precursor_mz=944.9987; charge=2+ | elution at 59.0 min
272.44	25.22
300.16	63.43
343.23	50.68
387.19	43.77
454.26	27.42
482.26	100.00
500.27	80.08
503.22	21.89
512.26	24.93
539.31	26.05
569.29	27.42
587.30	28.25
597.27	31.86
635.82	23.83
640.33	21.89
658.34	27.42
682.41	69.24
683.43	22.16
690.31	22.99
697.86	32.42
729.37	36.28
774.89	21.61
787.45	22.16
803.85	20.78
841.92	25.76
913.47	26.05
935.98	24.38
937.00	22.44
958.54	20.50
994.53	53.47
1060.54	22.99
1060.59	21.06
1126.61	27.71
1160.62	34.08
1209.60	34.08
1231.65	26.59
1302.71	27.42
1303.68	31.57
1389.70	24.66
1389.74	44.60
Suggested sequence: (cam)-LESLSAATTFEPLEPVK
Conf.: fair, 75%
Measured neutral mass: 1887.983 Da
Interpreted peaks: 343.23 is y3, 682.41 is y6, 1160.62 is y10, 1231.65 is y11, 300.16 is b2, 387.19 is b3, 500.27 is b4, 587.30 is b5, 658.34 is b6, 729.37 is b7, 454.26 is y4-H2O, 482.26 is b4-H2O, 569.29 is b5-H2O, 640.33 is b6-H2O, 913.47 is b9-H2O, 1060.54 is b10-H2O

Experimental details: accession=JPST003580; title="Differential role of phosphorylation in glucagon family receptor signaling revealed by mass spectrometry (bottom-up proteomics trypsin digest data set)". The sample originates from Homo sapiens. Sample conditions: strain: FreeStyle 293-F; material: cells; treatment: biotinylated GCGR antagonist; dose: 1 µM; time: 10 min. Enzymatic digestion was performed using trypsin.